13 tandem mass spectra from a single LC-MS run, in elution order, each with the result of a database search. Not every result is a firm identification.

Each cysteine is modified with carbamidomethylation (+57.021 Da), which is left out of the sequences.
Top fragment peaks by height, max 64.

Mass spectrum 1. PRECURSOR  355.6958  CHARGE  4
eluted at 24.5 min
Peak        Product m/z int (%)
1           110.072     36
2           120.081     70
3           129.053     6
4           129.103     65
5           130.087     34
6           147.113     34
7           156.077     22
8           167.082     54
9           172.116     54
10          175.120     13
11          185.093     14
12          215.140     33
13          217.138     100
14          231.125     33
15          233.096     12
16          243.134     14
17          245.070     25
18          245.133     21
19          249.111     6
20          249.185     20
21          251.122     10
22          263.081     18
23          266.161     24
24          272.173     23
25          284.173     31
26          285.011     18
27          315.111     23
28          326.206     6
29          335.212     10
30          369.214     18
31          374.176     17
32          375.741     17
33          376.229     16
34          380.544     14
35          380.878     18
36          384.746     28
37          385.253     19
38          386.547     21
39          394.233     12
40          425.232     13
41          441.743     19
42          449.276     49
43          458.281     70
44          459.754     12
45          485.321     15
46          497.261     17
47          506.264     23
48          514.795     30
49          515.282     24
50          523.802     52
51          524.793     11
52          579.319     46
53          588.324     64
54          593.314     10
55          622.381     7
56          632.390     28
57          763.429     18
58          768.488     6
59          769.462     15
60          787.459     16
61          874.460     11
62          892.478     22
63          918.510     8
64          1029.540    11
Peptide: MIEMFVRTKHK (99%)
Modifications: none
Share of listed intensity explained: 54%
Organism: Homo sapiens
Peak labels:
| m/z | ion |
|---|---|
| 110.07 | imm(H) |
| 120.08 | imm(F) |
| 129.10 | y1-H2O |
| 130.09 | y1-NH3 |
| 147.11 | y1 |
| 215.14 | int IE-CO |
| 217.14 | a2 |
| 243.13 | int IE |
| 245.13 | b2 |
| 266.16 | y2-H2O |
| 284.17 | y2 |
| 326.21 | y5-H2O++ |
| 335.21 | y5++ |
| 374.18 | b3 |
| 375.74 | y6-H2O++ |
| 384.75 | y6++ |
| 449.28 | y7-H2O++ |
| 458.28 | y7++ |
| 485.32 | int VRTK |
| 514.80 | y8-H2O++ |
| 523.80 | y8++ |
| 579.32 | y9-H2O++ |
| 588.32 | y9++ |
| 768.49 | y6 |

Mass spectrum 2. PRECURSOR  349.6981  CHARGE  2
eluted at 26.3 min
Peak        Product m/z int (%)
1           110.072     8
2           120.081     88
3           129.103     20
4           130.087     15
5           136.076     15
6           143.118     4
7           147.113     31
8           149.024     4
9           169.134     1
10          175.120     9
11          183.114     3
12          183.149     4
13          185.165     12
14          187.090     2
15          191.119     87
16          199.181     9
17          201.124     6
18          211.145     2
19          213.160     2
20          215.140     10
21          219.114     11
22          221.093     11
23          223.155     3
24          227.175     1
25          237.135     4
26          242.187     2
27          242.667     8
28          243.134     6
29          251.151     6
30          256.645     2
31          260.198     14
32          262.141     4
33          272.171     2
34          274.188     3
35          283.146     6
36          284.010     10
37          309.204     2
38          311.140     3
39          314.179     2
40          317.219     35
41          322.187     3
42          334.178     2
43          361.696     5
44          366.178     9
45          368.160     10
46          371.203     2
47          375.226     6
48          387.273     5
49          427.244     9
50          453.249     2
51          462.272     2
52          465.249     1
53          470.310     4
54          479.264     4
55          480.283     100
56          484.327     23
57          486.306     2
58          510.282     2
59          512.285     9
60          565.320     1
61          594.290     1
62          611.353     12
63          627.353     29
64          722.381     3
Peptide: AFYGLK (60%); alternatively AFYGIK (35%)
Peak labels (best match):
| m/z | ion |
|---|---|
| 120.08 | imm(F) |
| 129.10 | y1-H2O |
| 130.09 | y1-NH3 |
| 136.08 | imm(Y) |
| 147.11 | y1 |
| 191.12 | a2 |
| 219.11 | b2 |
| 221.09 | int YG |
| 242.19 | y2-H2O |
| 260.20 | y2 |
| 283.15 | int FY-CO |
| 311.14 | int FY |
| 314.18 | y5++ |
| 317.22 | y3 |
| 334.18 | int YGL |
| 368.16 | int FYG |
| 462.27 | y4-H2O |
| 480.28 | y4 |
| 627.35 | y5 |

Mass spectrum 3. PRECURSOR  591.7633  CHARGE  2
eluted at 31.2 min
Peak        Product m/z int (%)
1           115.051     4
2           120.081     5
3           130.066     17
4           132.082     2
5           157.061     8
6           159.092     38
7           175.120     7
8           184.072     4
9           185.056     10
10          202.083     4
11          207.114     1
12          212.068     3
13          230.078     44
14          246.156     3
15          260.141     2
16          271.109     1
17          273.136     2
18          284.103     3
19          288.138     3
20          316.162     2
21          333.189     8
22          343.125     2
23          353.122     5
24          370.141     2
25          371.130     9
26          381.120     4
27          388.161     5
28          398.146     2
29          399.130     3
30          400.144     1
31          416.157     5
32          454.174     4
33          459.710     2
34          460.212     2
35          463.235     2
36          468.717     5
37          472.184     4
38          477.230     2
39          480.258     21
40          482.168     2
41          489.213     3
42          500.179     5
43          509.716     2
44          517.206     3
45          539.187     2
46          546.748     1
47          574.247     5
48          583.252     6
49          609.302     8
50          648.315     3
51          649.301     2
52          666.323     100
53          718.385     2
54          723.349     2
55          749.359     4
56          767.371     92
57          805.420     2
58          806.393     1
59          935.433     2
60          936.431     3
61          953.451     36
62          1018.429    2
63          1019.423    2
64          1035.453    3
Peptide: NN[Deamidated]WTGEFSAR (70%); alternatively N[Deamidated]NWTGEFSAR (30%)
Organism: Homo sapiens
Peak labels (best match):
| m/z | ion |
|---|---|
| 120.08 | imm(F) |
| 159.09 | imm(W) |
| 175.12 | y1 |
| 202.08 | a2 |
| 212.07 | b2-H2O |
| 230.08 | b2 |
| 246.16 | y2 |
| 316.16 | y3-NH3 |
| 333.19 | y3 |
| 388.16 | a3 |
| 398.15 | b3-H2O |
| 399.13 | b3-NH3 |
| 416.16 | b3 |
| 463.24 | y4-NH3 |
| 468.72 | y8-NH3++ |
| 477.23 | y8++ |
| 480.26 | y4 |
| 489.21 | a4 |
| 500.18 | b4-NH3 |
| 517.21 | b4 |
| 583.25 | precursor-NH3++ |
| 609.30 | y5 |
| 648.32 | y6-H2O |
| 649.30 | y6-NH3 |
| 666.32 | y6 |
| 749.36 | y7-H2O |
| 767.37 | y7 |
| 935.43 | y8-H2O |
| 936.43 | y8-NH3 |
| 953.45 | y8 |

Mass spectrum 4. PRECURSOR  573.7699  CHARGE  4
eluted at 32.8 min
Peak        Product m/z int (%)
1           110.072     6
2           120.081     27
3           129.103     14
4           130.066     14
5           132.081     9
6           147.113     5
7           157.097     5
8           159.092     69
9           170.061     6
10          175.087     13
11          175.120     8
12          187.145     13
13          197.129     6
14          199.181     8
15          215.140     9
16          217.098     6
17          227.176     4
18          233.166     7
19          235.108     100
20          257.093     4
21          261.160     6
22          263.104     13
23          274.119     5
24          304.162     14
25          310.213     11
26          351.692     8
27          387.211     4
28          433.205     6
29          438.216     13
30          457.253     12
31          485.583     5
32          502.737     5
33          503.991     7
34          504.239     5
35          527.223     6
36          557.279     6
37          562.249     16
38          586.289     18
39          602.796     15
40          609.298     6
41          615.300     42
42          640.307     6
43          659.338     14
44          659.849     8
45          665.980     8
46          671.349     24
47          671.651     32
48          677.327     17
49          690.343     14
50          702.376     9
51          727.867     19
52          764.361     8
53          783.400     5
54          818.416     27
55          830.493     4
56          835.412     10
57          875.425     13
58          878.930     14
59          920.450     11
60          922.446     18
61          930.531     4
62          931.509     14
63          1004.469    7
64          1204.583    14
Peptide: DFWSSSQHISIEGQKEEER (99%)
Modifications: none
Share of listed intensity explained: 59%
Organism: Homo sapiens
Peak labels:
| m/z | ion |
|---|---|
| 110.07 | imm(H) |
| 120.08 | imm(F) |
| 159.09 | imm(W) |
| 175.12 | y1 |
| 235.11 | a2 |
| 263.10 | b2 |
| 274.12 | int WS |
| 304.16 | y2 |
| 433.21 | y3 |
| 438.22 | y7++ |
| 485.58 | y12+++ |
| 502.74 | y8++ |
| 557.28 | y14+++ |
| 562.25 | y4 |
| 586.29 | y15+++ |
| 602.80 | y10++ |
| 615.30 | y16+++ |
| 659.34 | y11++ |
| 677.33 | y17+++ |
| 690.34 | y5 |
| 727.87 | y12++ |
| 835.41 | y14++ |
| 875.43 | y7 |
| 878.93 | y15++ |
| 922.45 | y16++ |
| 1004.47 | y8 |
| 1204.58 | y10 |

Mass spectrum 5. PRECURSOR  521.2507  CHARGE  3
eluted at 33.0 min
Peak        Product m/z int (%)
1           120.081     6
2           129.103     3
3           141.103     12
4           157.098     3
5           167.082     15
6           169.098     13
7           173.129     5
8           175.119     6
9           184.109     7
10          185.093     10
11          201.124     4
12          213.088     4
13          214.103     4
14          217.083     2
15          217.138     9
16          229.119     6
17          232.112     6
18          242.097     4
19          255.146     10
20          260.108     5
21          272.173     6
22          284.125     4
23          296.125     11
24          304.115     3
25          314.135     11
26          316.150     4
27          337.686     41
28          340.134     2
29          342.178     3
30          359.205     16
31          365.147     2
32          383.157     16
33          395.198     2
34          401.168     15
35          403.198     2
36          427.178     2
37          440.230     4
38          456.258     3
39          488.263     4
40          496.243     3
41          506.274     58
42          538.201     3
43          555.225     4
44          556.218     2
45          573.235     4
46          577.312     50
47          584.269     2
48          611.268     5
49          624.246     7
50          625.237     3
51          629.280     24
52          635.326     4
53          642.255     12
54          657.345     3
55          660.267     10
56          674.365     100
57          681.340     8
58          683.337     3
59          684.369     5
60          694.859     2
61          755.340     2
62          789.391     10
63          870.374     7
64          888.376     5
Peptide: QMPSESLDPAFSPR (99%)
Modifications: none
Share of listed intensity explained: 84%
Organism: Homo sapiens
Peak labels:
| m/z | ion |
|---|---|
| 120.08 | imm(F) |
| 141.10 | int PA-CO |
| 157.10 | int PS-CO |
| 167.08 | int PS-H2O |
| 169.10 | int PA |
| 173.13 | int SL-CO |
| 175.12 | y1 |
| 185.09 | int PS |
| 201.12 | int SL |
| 213.09 | int DP |
| 217.08 | int SE |
| 229.12 | int LD |
| 232.11 | a2 |
| 242.10 | b2-H2O |
| 255.15 | y2-NH3 |
| 260.11 | b2 |
| 272.17 | y2 |
| 284.13 | int DPA |
| 296.13 | int PSE-H2O |
| 304.12 | int SES |
| 314.14 | int PSE |
| 316.15 | int SLD |
| 337.69 | y6++ |
| 340.13 | b3-NH3 |
| 342.18 | y3-NH3 |
| 359.21 | y3 |
| 395.20 | y7++ |
| 401.17 | int PSES |
| 403.20 | int PAFS |
| 488.26 | y4-H2O |
| 506.27 | y4 |
| 555.23 | b5-H2O |
| 573.24 | b5 |
| 577.31 | y5 |
| 629.28 | int PSESLD |
| 642.26 | b6-H2O |
| 660.27 | b6 |
| 674.37 | y6 |
| 755.34 | b7-H2O |
| 789.39 | y7 |
| 870.37 | b8-H2O |
| 888.38 | b8 |

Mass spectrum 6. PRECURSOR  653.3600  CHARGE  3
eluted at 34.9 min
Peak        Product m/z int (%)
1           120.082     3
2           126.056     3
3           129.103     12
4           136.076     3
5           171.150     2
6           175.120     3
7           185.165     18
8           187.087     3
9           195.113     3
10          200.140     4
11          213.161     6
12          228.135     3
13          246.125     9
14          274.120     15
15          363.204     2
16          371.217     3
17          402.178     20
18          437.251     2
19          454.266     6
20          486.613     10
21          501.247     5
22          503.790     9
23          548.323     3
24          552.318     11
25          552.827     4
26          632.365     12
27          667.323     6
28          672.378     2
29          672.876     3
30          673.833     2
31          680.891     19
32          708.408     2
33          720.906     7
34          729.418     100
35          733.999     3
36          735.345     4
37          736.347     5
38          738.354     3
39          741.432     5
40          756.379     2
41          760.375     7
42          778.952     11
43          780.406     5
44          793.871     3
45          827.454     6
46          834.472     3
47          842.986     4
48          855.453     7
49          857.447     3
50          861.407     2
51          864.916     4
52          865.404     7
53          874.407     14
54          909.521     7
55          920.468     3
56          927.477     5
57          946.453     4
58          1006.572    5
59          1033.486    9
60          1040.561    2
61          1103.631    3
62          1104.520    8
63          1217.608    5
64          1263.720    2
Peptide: SWQVPPPAPEVQIRTPR (90%)
Modifications: none
Share of listed intensity explained: 49%
Organism: Homo sapiens
Peak labels:
| m/z | ion |
|---|---|
| 175.12 | y1 |
| 195.11 | int PP |
| 200.14 | int QV-CO |
| 228.14 | int QV |
| 246.13 | a2 |
| 274.12 | b2 |
| 363.20 | int PPPA |
| 402.18 | b3 |
| 501.25 | b4 |
| 548.32 | y9++ |
| 632.37 | y11++ |
| 672.38 | y12-NH3++ |
| 672.88 | y12-NH3++ isotope |
| 680.89 | y12++ |
| 720.91 | y13-NH3++ |
| 729.42 | y13++ |
| 778.95 | y14++ |
| 834.47 | y15-NH3++ |
| 842.99 | y15++ |
| 1263.72 | y11 |

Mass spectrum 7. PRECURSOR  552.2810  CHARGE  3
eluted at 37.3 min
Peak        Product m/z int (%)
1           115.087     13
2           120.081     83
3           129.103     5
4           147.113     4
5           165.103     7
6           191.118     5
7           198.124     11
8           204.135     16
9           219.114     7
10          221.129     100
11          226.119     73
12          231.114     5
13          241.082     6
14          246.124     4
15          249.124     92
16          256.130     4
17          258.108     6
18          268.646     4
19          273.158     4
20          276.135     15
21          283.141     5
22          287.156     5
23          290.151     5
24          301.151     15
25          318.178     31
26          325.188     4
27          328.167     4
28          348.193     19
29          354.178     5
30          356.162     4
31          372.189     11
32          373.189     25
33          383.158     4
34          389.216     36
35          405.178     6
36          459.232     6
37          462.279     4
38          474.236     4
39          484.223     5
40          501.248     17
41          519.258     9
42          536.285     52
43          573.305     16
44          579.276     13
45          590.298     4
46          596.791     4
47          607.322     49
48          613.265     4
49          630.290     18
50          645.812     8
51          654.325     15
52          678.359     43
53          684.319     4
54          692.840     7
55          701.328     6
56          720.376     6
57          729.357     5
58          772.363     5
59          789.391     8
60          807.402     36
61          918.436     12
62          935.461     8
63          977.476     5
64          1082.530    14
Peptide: TFVPQFQEAAFANGK (99%)
Modifications: none
Share of listed intensity explained: 89%
Organism: Homo sapiens
Peak labels:
| m/z | ion |
|---|---|
| 120.08 | imm(F) |
| 129.10 | y1-H2O |
| 147.11 | y1 |
| 191.12 | int AF-CO |
| 198.12 | int PQ-CO |
| 204.14 | y2 |
| 219.11 | int AF |
| 221.13 | a2 |
| 226.12 | int PQ |
| 231.11 | b2-H2O |
| 249.12 | b2 |
| 258.11 | int QE |
| 268.65 | y5++ |
| 276.14 | int QF |
| 290.15 | int AAF |
| 301.15 | y3-NH3 |
| 318.18 | y3 |
| 325.19 | int VPQ |
| 348.19 | b3 |
| 372.19 | y4-NH3 |
| 373.19 | int PQF |
| 389.22 | y4 |
| 405.18 | int FQE |
| 459.23 | y9-H2O++ |
| 501.25 | int PQFQ |
| 519.26 | y5-NH3 |
| 536.29 | y5 |
| 573.31 | b5 |
| 590.30 | y6-NH3 |
| 596.79 | y11-H2O++ |
| 607.32 | y6 |
| 630.29 | int PQFQE |
| 645.81 | y12-NH3++ |
| 654.33 | y12++ |
| 678.36 | y7 |
| 701.33 | int PQFQEA |
| 720.38 | b6 |
| 789.39 | y8-H2O |
| 807.40 | y8 |
| 918.44 | y9-NH3 |
| 935.46 | y9 |
| 977.48 | b8 |
| 1082.53 | y10 |

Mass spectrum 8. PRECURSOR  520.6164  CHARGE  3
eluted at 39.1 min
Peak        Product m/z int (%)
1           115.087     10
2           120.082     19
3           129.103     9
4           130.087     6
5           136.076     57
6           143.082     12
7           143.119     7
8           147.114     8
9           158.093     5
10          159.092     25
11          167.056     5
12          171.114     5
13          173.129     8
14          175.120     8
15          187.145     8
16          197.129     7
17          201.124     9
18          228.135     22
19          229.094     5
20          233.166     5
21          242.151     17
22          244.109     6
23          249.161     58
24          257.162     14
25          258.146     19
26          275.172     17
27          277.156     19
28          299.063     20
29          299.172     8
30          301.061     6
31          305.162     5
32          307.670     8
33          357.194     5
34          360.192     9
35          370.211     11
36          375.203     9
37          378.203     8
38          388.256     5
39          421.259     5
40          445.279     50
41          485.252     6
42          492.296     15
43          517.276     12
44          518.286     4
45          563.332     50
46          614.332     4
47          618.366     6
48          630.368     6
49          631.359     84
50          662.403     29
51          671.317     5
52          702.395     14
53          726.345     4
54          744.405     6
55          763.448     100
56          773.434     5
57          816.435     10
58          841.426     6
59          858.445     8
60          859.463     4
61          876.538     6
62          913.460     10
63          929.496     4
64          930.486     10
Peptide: AAVQFLNNAWGIQK (99%)
Modifications: none
Share of listed intensity explained: 45%
Organism: Homo sapiens
Peak labels:
| m/z | ion |
|---|---|
| 115.09 | a2 |
| 120.08 | imm(F) |
| 129.10 | y1-H2O |
| 130.09 | y1-NH3 |
| 143.08 | b2 |
| 147.11 | y1 |
| 159.09 | imm(W) |
| 242.15 | b3 |
| 257.16 | y2-H2O |
| 258.15 | y2-NH3 |
| 275.17 | y2 |
| 299.17 | int AVQ |
| 307.67 | y5-NH3++ |
| 357.19 | int WGI |
| 370.21 | b4 |
| 375.20 | int VQF |
| 388.26 | y3 |
| 445.28 | y4 |
| 485.25 | int WGIQ |
| 517.28 | b5 |
| 614.33 | y5-NH3 |
| 630.37 | b6 |
| 631.36 | y5 |
| 702.40 | y6 |
| 744.41 | b7 |
| 816.44 | y7 |
| 841.43 | b8-NH3 |
| 858.45 | b8 |
| 913.46 | y8-NH3 |
| 929.50 | b9 |
| 930.49 | y8 |

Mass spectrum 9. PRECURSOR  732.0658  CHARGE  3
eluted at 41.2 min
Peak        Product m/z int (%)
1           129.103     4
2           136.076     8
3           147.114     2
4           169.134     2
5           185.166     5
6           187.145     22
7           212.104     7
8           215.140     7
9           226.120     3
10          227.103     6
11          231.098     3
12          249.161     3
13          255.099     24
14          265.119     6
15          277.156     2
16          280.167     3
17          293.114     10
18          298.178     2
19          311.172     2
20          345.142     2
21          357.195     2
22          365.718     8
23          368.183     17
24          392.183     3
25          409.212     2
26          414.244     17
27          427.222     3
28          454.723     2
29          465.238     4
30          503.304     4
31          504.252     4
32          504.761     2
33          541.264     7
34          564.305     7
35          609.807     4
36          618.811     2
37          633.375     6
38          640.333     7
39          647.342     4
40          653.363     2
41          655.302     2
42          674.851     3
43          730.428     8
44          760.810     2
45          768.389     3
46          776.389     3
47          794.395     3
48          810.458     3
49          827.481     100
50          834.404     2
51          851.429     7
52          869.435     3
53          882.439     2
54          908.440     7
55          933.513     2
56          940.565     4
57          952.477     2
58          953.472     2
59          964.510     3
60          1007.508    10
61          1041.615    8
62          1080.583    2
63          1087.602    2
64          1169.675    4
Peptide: [Acetyl]-TELPVTENVQTIPPPYVVR (90%)
Modifications: acetylation on the N-terminus
Share of listed intensity explained: 71%
Organism: Homo sapiens
Peak labels:
| m/z | ion |
|---|---|
| 136.08 | imm(Y) |
| 187.15 | int TI-CO |
| 215.14 | int TI |
| 231.10 | int TE |
| 255.10 | b2-H2O |
| 280.17 | int PVT-H2O |
| 298.18 | int PVT |
| 345.14 | int TEN |
| 365.72 | y6++ |
| 368.18 | b3-H2O |
| 414.24 | y7++ |
| 427.22 | int PVTE |
| 465.24 | b4-H2O |
| 541.26 | int PVTEN |
| 564.31 | b5-H2O |
| 633.38 | y5 |
| 640.33 | int PVTENV |
| 730.43 | y6 |
| 794.40 | b7-H2O |
| 810.46 | y7-NH3 |
| 827.48 | y7 |
| 908.44 | b8-H2O |
| 940.57 | y8 |
| 1007.51 | b9-H2O |
| 1041.62 | y9 |
| 1169.68 | y10 |

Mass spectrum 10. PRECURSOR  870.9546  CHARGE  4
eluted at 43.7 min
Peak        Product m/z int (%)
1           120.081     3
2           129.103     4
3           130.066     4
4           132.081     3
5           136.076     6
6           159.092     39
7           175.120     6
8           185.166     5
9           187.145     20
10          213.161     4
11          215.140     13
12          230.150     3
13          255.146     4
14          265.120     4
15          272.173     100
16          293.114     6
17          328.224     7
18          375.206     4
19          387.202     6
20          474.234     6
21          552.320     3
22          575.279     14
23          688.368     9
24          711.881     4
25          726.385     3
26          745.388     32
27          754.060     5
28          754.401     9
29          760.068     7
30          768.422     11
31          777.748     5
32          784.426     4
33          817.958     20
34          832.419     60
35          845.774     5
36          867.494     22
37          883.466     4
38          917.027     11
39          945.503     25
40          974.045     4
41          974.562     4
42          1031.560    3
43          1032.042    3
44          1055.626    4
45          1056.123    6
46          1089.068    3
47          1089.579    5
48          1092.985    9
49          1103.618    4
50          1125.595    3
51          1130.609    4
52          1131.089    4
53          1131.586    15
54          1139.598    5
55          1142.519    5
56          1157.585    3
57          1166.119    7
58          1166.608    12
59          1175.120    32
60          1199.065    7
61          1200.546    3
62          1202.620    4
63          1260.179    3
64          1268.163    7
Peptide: TKHKIDKSHEFALVVVNDDTAWLSGLTSDPR at M+1 (90%)
Modifications: none
Share of listed intensity explained: 81%
Organism: Homo sapiens
Peak labels:
| m/z | ion |
|---|---|
| 120.08 | imm(F) |
| 159.09 | imm(W) |
| 175.12 | y1 |
| 185.17 | int LV-CO |
| 187.15 | int LT-CO |
| 213.16 | int LV |
| 215.14 | int LT |
| 230.15 | b2 |
| 255.15 | y2-NH3 |
| 272.17 | y2 |
| 387.20 | y3 |
| 474.23 | y4 |
| 575.28 | y5 |
| 688.37 | y6 |
| 711.88 | b12++ |
| 726.39 | b19+++ |
| 745.39 | y7 |
| 760.07 | b20+++ |
| 768.42 | b13++ |
| 817.96 | b14++ |
| 832.42 | y8 |
| 845.77 | b22+++ |
| 867.49 | b15++ |
| 883.47 | b23+++ |
| 917.03 | b16++ |
| 945.50 | y9 |
| 974.05 | b17++ |
| 1031.56 | b18++ |
| 1089.07 | b19++ |
| 1089.58 | b19++ isotope |
| 1131.09 | b20-NH3++ |
| 1131.59 | y10 |
| 1139.60 | b20++ |
| 1166.12 | b21-H2O++ |
| 1166.61 | b21-NH3++ |
| 1175.12 | b21++ |
| 1202.62 | y11 |
| 1268.16 | b22++ |

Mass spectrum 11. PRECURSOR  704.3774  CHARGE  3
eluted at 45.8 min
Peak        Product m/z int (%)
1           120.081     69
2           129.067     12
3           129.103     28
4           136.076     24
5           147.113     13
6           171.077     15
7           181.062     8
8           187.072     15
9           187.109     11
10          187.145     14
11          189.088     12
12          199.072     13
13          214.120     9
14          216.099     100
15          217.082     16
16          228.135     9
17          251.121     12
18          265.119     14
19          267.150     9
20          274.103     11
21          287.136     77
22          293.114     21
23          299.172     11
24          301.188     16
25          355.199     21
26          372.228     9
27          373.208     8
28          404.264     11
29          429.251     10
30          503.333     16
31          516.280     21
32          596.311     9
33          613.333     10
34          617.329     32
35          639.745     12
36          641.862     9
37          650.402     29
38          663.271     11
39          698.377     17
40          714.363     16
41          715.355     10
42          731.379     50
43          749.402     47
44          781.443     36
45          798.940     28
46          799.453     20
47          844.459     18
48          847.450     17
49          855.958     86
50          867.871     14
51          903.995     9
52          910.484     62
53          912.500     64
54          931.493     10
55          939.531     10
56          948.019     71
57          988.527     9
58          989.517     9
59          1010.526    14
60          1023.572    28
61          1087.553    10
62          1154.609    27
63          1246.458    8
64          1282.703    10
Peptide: TNALNVSQKMIEMFVRTK at M+1 (90%)
Modifications: none
Share of listed intensity explained: 65%
Organism: Homo sapiens
Peak labels:
| m/z | ion |
|---|---|
| 120.08 | imm(F) |
| 129.10 | y1-H2O |
| 147.11 | y1 |
| 187.11 | int VS |
| 199.07 | b2-NH3 |
| 214.12 | int NV |
| 216.10 | b2 |
| 228.14 | int LN |
| 287.14 | b3 |
| 299.17 | int NAL |
| 404.26 | y3 |
| 503.33 | y4 |
| 596.31 | b6-NH3 |
| 613.33 | b6 |
| 641.86 | y10++ |
| 650.40 | y5 |
| 698.38 | precursor-NH3+++ |
| 749.40 | y12++ |
| 781.44 | y6 |
| 798.94 | y13++ |
| 847.45 | y14-NH3++ |
| 855.96 | y14++ |
| 904.00 | y15-NH3++ |
| 910.48 | y7 |
| 912.50 | y15++ |
| 948.02 | y16++ |
| 1023.57 | y8 |
| 1087.55 | b10 |
| 1154.61 | y9 |
| 1282.70 | y10 |

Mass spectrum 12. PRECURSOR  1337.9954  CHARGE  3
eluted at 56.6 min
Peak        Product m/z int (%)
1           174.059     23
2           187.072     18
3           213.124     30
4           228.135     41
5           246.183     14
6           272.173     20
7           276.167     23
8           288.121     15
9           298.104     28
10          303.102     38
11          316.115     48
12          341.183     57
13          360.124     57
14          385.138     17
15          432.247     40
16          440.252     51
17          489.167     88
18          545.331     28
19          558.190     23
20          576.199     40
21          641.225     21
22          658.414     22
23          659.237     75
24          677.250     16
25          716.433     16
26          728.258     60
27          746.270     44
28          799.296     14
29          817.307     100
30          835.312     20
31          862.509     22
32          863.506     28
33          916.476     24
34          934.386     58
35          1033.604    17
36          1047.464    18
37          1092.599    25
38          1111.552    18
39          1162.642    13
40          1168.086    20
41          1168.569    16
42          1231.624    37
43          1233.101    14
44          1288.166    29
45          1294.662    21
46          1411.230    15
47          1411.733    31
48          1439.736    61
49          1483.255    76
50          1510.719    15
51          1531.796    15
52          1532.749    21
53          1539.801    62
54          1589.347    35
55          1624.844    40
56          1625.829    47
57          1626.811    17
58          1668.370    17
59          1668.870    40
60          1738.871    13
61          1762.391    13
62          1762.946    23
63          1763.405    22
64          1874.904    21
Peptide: [Acetyl]-MEGESTSAVLSGFVLGALAFQHLNTDSDTEGFLLGEVK (99%)
Modifications: acetylation on the N-terminus
Share of listed intensity explained: 71%
Organism: Homo sapiens
Peak labels:
| m/z | ion |
|---|---|
| 174.06 | b1 |
| 187.07 | int EG |
| 228.14 | int LN |
| 246.18 | y2 |
| 288.12 | int TEG |
| 298.10 | int EGE-H2O |
| 303.10 | b2 |
| 316.12 | int EGE |
| 360.12 | b3 |
| 432.25 | y4 |
| 489.17 | b4 |
| 545.33 | y5 |
| 558.19 | b5-H2O |
| 576.20 | b5 |
| 658.41 | y6 |
| 659.24 | b6-H2O |
| 677.25 | b6 |
| 746.27 | b7-H2O |
| 817.31 | b8-H2O |
| 835.31 | b8 |
| 862.51 | y8 |
| 934.39 | b9 |
| 1047.46 | b10 |
| 1092.60 | y10 |
| 1231.62 | y23++ |
| 1288.17 | y24++ |
| 1294.66 | y12 |
| 1411.23 | y26++ |
| 1411.73 | y26++ isotope |
| 1439.74 | y27++ |
| 1483.26 | y28++ |
| 1510.72 | y14 |
| 1532.75 | b15-H2O |
| 1539.80 | y29++ |
| 1589.35 | y30++ |
| 1624.84 | y31++ |
| 1668.37 | y32++ |
| 1668.87 | y32++ isotope |
| 1762.39 | y34++ |
| 1874.90 | y17 |

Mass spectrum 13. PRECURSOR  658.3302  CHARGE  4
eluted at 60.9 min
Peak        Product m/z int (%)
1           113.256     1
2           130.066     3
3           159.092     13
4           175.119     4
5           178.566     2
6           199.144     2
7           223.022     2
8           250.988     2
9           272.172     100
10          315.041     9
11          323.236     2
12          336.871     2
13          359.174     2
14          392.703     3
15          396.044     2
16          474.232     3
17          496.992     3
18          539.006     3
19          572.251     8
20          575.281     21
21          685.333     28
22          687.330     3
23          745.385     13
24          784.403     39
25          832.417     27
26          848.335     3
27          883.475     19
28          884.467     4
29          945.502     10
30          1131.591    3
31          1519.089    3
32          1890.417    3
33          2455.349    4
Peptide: SHEFALVVVNDDTAWLSGLTSDPR at M+1 (90%)
Modifications: none
Share of listed intensity explained: 85%
Organism: Homo sapiens
Peak labels:
| m/z | ion |
|---|---|
| 159.09 | imm(W) |
| 175.12 | y1 |
| 199.14 | int VV |
| 272.17 | y2 |
| 359.17 | int TAW |
| 392.70 | b7++ |
| 474.23 | y4 |
| 572.25 | b5 |
| 575.28 | y5 |
| 685.33 | b6 |
| 745.39 | y7 |
| 784.40 | b7 |
| 832.42 | y8 |
| 883.48 | b8 |
| 945.50 | y9 |
| 1131.59 | y10 |

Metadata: The analysed material came from Homo sapiens. The protease used was trypsin. The spectra were recorded with HCD fragmentation.